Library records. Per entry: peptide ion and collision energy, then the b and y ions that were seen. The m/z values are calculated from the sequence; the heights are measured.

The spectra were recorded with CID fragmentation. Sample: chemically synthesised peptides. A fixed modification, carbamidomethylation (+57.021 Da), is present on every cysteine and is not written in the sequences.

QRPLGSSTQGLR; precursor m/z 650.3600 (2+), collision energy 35
285.167	177	b2
288.203	14	y2
320.182	5	b6^2
331.185	5	y6^2
345.224	18	y3
382.220	6	b3
403.212	4	y8^2
414.222	8	b8^2
459.754	16	y9^2
473.283	53	y4
478.251	59	b9^2
495.304	56	b4
506.762	40	b10^2
508.280	84	y10^2
552.325	34	b5
563.304	62	b11^2
574.331	34	y5
586.331	266	y11^2
639.357	39	b6
661.363	40	y6
726.389	27	b7
748.395	54	y7
805.416	146	y8
827.437	34	b8
918.500	42	y9
955.496	73	b9
1012.517	48	b10
1015.553	999	y10
1125.601	137	b11
1171.654	73	y11

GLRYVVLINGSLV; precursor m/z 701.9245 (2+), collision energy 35
231.170	50	y2
318.202	16	y3
327.214	48	b3
375.224	54	y4
401.253	6	b7^2
489.267	477	y5
490.277	101	b4
543.327	57	b10^2
586.843	539	b11^2
589.346	722	b5
602.351	462	y6
643.385	893	b12^2
673.414	126	y12^2
688.414	399	b6
715.435	173	y7
801.498	422	b7
814.503	248	y8
913.572	29	y9
914.582	999	b8
1028.625	151	b9
1076.635	30	y10
1085.647	44	b10
1172.679	212	b11
1285.763	14	b12

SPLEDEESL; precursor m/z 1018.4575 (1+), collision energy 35
298.176	24	b3
348.177	10	y3
427.219	150	b4
477.219	3	y4
542.246	287	b5
592.246	19	y5
671.288	415	b6
721.289	74	y6
800.331	999	b7
834.373	60	y7
887.363	622	b8
931.425	54	y8

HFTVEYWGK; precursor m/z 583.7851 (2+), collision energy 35
204.134	50	y2
243.129	25	b4^2
277.142	8	y4^2
285.135	513	b2
386.182	47	b3
389.182	10	b6^2
390.214	74	y3
391.198	19	y6^2
482.222	36	b7^2
485.251	49	b4
515.256	32	y8^2
553.277	245	y4
614.293	104	b5
682.320	78	y5
777.357	84	b6
781.388	137	y6
882.436	999	y7
963.436	99	b7
1020.457	84	b8
1029.504	431	y8

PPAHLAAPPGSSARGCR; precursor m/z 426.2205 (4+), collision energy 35
168.078	2	y2^2
175.119	28	y1
183.429	6	y4^3
195.113	6	b2
202.108	14	b4^2
207.108	4	y5^3
258.650	187	b5^2
265.129	2	y7^3
266.150	6	b3
284.136	5	y8^3
294.169	400	b6^2
310.158	10	y5^2
316.487	44	y9^3
329.687	371	b7^2
335.150	11	y2
348.838	999	y10^3
353.674	19	y6^2
372.517	51	y11^3
378.214	94	b8^2
392.171	13	y3
396.196	43	y12^3
397.190	25	y7^2
403.209	202	b4
433.891	8	y13^3
455.251	4	b10^2
474.227	467	y9^2
479.577	26	y14^3
503.256	22	y15^3
509.921	39	b16^3
516.293	72	b5
522.754	658	y10^2
535.607	229	y16^3
542.283	15	b12^2
548.272	14	y4
558.272	467	y11^2
587.330	69	b6
593.791	135	y12^2
619.309	2	y5
650.333	12	y13^2
658.367	243	b7
684.363	3	b15^2
706.341	4	y6
718.862	1	y14^2
754.381	5	y15^2
755.420	8	b8
764.378	4	b16^2
793.373	3	y7
802.907	1	y16^2
850.395	1	y8
947.448	1	y9